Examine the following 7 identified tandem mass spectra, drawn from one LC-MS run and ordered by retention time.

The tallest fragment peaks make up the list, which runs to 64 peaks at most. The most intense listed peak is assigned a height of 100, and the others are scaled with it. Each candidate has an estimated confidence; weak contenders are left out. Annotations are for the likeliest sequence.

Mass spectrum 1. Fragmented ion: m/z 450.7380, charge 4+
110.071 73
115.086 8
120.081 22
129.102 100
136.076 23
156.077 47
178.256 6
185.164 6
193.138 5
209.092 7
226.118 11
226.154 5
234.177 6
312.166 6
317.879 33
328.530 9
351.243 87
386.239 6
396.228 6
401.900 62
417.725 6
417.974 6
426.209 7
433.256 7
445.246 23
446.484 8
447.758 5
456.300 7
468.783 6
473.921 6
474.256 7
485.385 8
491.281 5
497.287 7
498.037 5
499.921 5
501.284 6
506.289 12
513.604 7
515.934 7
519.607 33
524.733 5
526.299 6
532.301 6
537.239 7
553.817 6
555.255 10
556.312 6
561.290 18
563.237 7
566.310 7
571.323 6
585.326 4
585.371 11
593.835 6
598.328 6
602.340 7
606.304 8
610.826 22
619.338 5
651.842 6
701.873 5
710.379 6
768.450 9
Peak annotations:
- 110.07: imm(H)
- 120.08: imm(F)
- 156.08: y1
- 226.12: b2-H2O
- 312.17: y3
- 426.21: y4
- 446.48: precursor-NH3++++
- 473.92: y12+++
- 474.26: y12+++ isotope
- 497.29: b8-H2O++
- 506.29: b8++
- 515.93: b13+++
- 519.61: y13+++
- 537.24: y5-H2O
- 555.26: y5
- 710.38: y12++
Best hit: DKHTIRFIPHENGVH (0.99)

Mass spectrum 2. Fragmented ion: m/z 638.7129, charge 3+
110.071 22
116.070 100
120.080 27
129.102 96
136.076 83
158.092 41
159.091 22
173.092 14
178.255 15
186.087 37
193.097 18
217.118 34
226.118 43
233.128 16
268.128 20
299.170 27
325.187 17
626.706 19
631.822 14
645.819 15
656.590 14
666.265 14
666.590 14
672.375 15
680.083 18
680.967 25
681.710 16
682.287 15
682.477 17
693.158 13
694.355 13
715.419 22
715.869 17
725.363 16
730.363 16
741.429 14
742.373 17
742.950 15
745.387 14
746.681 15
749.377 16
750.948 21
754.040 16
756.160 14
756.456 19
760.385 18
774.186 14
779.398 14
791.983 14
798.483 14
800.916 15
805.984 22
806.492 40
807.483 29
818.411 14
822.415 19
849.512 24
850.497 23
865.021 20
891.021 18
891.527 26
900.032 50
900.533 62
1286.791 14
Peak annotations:
- 116.07: y1
- 136.08: imm(Y)
- 158.09: a2
- 186.09: b2
- 217.12: y2
- 299.17: b3
- 325.19: int(VPQ)
- 756.46: b13++
- 805.98: b14++
- 806.49: b14++ isotope
- 849.51: b15++
- 865.02: y15++
- 891.02: b16-H2O++
- 891.53: b16-H2O++ isotope
- 900.03: b16++
- 900.53: y16++
- 1286.79: b11
Best hit: NALLVRYTKKVPQVSTP (0.99)

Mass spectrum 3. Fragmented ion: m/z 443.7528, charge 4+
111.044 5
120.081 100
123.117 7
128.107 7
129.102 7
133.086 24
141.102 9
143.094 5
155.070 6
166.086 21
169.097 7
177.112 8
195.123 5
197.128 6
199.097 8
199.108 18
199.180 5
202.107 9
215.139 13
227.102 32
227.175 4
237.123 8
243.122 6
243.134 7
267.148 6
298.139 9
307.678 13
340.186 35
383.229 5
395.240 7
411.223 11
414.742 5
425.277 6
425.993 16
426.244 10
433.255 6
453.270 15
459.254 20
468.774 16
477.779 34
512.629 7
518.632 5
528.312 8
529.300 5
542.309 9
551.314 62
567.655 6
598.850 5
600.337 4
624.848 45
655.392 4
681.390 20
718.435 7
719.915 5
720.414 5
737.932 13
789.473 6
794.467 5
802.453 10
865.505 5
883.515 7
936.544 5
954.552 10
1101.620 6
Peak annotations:
- 120.08: imm(F)
- 141.10: a2
- 166.09: y1
- 169.10: b2
- 199.11: int(PE-CO)
- 199.18: int(LL-CO)
- 215.14: int(EL-CO)
- 227.10: int(PE)
- 227.18: int(LL)
- 237.12: y2
- 243.13: int(EL)
- 298.14: b3
- 340.19: int(PEL)
- 383.23: a4
- 411.22: b4
- 425.99: y14++++
- 426.24: y14++++ isotope
- 453.27: int(PELL)
- 477.78: y8++
- 512.63: b13+++
- 551.31: y9++
- 567.66: y14+++
- 600.34: int(PELLF)
- 624.85: y10++
- 681.39: y11++
- 737.93: y12++
- 802.45: y13++
- 883.52: y7
- 954.55: y8
- 1101.62: y9
Best hit: APELLFFAKRYKAAF (0.99)

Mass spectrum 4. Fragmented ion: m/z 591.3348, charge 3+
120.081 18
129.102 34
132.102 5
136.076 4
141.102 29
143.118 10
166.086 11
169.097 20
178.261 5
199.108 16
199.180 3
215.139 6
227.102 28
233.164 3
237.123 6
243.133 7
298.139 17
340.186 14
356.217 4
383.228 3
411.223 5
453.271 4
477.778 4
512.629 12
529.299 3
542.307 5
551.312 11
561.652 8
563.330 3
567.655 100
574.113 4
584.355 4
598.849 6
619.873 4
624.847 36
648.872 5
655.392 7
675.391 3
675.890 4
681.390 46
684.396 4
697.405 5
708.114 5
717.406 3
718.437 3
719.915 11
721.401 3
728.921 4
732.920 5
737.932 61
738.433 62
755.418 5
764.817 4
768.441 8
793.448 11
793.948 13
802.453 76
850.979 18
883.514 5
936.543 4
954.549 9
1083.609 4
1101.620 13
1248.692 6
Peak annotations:
- 120.08: imm(F)
- 136.08: imm(Y)
- 141.10: a2
- 166.09: y1
- 169.10: b2
- 199.11: int(PE-CO)
- 215.14: int(EL-CO)
- 227.10: int(PE)
- 237.12: y2
- 243.13: int(EL)
- 298.14: b3
- 340.19: int(PEL)
- 356.22: int(ELL)
- 383.23: a4
- 411.22: b4
- 453.27: int(PELL)
- 477.78: y8++
- 551.31: y9++
- 567.66: y14+++
- 624.85: y10++
- 681.39: y11++
- 732.92: b12++
- 737.93: y12++
- 738.43: y12++ isotope
- 755.42: y6
- 768.44: b13++
- 793.45: y13-H2O++
- 793.95: y13-H2O++ isotope
- 802.45: y13++
- 850.98: y14++
- 883.51: y7
- 954.55: y8
- 1101.62: y9
- 1248.69: y10
Best hit: APELLFFAKRYKAAF (0.99)

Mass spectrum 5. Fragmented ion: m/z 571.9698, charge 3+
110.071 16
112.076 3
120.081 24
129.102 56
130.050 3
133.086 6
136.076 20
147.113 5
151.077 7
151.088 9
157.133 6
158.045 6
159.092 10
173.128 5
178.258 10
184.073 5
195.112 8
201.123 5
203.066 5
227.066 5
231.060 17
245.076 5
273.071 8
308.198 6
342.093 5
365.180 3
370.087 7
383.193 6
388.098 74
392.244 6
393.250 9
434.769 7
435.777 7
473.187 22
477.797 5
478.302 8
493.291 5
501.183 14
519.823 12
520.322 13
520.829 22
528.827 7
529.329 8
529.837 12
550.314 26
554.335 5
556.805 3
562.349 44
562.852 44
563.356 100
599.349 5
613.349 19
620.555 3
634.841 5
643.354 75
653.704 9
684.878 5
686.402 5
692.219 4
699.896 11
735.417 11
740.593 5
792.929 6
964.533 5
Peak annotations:
- 129.10: y1-H2O
- 147.11: y1
- 159.09: imm(W)
- 227.07: b2-H2O
- 245.08: b2
- 493.29: y8++
- 550.31: y9++
- 634.84: y10-NH3++
- 643.35: y10++
- 699.90: y11++
- 735.42: y12++
- 792.93: y13++
Best hit: EDAIWNLLRQAQEK (0.99)

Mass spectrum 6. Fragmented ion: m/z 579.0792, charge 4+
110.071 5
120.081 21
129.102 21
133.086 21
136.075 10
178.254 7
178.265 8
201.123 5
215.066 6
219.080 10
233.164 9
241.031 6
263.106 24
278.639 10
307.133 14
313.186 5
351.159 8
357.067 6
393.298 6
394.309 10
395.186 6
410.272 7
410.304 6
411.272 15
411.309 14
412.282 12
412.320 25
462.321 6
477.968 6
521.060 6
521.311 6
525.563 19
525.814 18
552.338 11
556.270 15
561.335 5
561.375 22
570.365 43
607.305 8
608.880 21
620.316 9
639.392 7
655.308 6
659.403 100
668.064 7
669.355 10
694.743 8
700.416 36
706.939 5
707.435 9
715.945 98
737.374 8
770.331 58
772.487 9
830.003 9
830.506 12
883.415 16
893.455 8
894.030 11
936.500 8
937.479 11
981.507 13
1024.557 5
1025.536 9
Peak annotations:
- 120.08: imm(F)
- 215.07: b2
- 313.19: int(PSK)
- 525.56: y18++++
- 525.81: y18++++ isotope
- 552.34: y9++
- 556.27: int(PSKQD)
- 608.88: y10++
- 655.31: b6
- 659.40: y11++
- 668.06: y17+++
- 669.36: int(PSKQDI)
- 700.42: y18+++
- 706.94: y12-H2O++
- 707.44: y12-NH3++
- 715.95: y12++
- 770.33: b7
- 772.49: y13++
- 830.00: y14++
- 830.51: y14++ isotope
- 883.42: b8
- 894.03: y15++
Best hit: (ac)-GDPSKQDILTIFKRLRSVPT (0.90)

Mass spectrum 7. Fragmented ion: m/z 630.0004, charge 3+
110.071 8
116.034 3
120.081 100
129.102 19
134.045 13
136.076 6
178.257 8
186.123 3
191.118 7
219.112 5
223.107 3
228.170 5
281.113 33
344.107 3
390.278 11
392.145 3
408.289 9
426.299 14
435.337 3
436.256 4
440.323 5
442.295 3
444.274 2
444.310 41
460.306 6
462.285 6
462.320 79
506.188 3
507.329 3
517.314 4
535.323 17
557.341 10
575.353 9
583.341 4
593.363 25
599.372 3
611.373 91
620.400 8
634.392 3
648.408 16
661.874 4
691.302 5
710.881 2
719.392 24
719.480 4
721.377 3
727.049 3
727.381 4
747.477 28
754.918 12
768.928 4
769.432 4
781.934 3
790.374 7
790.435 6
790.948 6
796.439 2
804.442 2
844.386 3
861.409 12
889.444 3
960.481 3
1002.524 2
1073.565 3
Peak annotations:
- 116.03: y1-H2O
- 120.08: imm(F)
- 134.05: y1
- 281.11: y2
- 392.15: int(FED)
- 436.26: b4
- 440.32: int(VKVL)
- 506.19: int(NFED)
- 507.33: a5
- 517.31: b5-H2O
- 535.32: b5
- 648.41: b6
- 661.87: b12++
- 710.88: b13-NH3++
- 719.39: b13++
- 719.48: a7
- 747.48: b7
- 768.93: b14++
- 769.43: b14++ isotope
- 804.44: b15++
Best hit: (pyro)-QPVKVLVGKNFEDVAFD (0.99)

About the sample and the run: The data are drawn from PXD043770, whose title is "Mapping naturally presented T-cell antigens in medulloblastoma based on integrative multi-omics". The specimen is from Homo sapiens. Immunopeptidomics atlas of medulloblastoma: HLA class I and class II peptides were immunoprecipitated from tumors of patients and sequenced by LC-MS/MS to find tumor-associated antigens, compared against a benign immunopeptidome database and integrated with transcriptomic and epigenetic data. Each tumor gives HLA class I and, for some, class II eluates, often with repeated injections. Digestion protocol: none (no protease). The peptide ions were fragmented by HCD; the mass spectrometer was Orbitrap Fusion Lumos.